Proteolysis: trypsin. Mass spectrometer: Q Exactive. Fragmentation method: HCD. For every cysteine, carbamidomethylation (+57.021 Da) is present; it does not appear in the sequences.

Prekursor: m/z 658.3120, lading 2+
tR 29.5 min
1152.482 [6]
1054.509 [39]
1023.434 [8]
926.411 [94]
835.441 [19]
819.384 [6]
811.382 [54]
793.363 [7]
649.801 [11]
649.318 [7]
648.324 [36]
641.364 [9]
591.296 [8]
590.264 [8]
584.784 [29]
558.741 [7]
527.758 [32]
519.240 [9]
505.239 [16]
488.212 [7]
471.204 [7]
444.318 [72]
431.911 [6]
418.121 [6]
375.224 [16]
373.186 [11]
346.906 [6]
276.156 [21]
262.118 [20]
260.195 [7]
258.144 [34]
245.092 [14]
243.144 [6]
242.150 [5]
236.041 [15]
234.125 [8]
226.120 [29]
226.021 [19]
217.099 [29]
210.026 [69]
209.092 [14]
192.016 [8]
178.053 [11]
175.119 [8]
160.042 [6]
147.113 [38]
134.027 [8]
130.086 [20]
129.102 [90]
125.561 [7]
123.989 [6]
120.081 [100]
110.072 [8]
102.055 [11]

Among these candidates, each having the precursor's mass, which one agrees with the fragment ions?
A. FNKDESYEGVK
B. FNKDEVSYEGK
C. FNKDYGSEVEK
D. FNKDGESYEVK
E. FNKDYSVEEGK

The answer is FNKDYGSEVEK, option C. Matches among the b and y ions: 8 for A, 8 for B, 13 for C, 10 for D and 9 for E.

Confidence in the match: 99%
Peaks accounted for:
immonium E: 102.055
immonium F: 120.081
y1-H2O+: 129.102
y1-NH3+: 130.086
y1+: 147.113
a2+: 234.125
int. NK: 243.144
b2-NH3+: 245.092
y2-H2O+: 258.144
b2+: 262.118
y2+: 276.156
b3-NH3+: 373.186
y3+: 375.224
b8++: 471.204
b4-NH3+: 488.212
b4+: 505.239
y9-NH3++: 519.240
y9++: 527.758
y10++: 584.784
y5+: 591.296
y6+: 648.324
p-H2O++: 649.318
p-NH3++: 649.801
y7-H2O+: 793.363
y7+: 811.382
y8+: 926.411
b9-NH3+: 1023.434
y9+: 1054.509
b10-NH3+: 1152.482